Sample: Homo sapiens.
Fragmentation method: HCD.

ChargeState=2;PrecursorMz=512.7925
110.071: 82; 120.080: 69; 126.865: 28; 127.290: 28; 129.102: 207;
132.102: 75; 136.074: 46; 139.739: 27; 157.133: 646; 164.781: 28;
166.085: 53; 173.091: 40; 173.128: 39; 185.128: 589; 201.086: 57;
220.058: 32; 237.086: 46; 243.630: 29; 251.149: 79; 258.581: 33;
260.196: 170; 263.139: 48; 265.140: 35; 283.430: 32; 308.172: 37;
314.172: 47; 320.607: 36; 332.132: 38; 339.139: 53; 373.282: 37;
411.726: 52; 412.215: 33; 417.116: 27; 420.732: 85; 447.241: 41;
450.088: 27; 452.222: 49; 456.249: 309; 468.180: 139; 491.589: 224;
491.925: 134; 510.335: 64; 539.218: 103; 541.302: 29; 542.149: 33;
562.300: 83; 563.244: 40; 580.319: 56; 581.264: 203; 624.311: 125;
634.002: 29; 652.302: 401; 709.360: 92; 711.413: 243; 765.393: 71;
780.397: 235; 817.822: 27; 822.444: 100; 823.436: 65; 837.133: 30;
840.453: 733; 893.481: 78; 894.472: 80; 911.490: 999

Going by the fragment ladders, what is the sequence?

A neutral mass of 1023.570 Da follows from the precursor at m/z 512.7925 with charge 2+.

Take water plus a proton (19.018) as the start and read the y series from the C-terminus:
y1 132.102: +113.084 = L/I
y2 260.196: +128.094 = K
y3 373.282: +113.086 = L/I
y4 510.335: +137.053 = H
y6 711.413: +201.078 = possibly N + S
y7 840.453: +129.040 = E
y8 911.490: +71.037 = A
From the last y ion up to MH+: 113.09 = L/I

b series, N-terminal end first, starting from the mass of a proton (1.007):
b2 185.128: +184.121 = possibly A + L/I
b3 314.172: +129.044 = E
b(n) 652.302: +338.130 = residues not identified by this step
b(n) 765.393: +113.091 = L/I
b(n) 893.481: +128.088 = K
Spacing between the final b ion and MH+ minus water: 113.09 = L/I

Result: LAE<201.078>HLKL, incomplete where a mass is shown. I and L are not distinguished.

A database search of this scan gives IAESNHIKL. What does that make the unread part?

The gap of 201.078 is SN, calculated 201.075.
The whole peptide comes to 1023.571 Da, against 1023.570 measured.

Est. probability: 99%
Identified fragments:
132.102,y1
260.196,y2
373.282,y3
510.335,y4
711.413,y6
840.453,y7
420.732,y7²⁺
911.490,y8
456.249,y8²⁺
185.128,b2
314.172,b3
652.302,b6
765.393,b7
893.481,b8
447.241,b8²⁺
822.444,y7-H2O
823.436,y7-NH3
411.726,y7-H2O²⁺
412.215,y7-NH3²⁺
894.472,y8-NH3
157.133,a2
624.311,a6
173.091,internal AE-CO
201.086,internal AE
251.149,internal HI
339.139,internal SNH
452.222,internal SNHI
468.180,internal ESNH
110.071,H immonium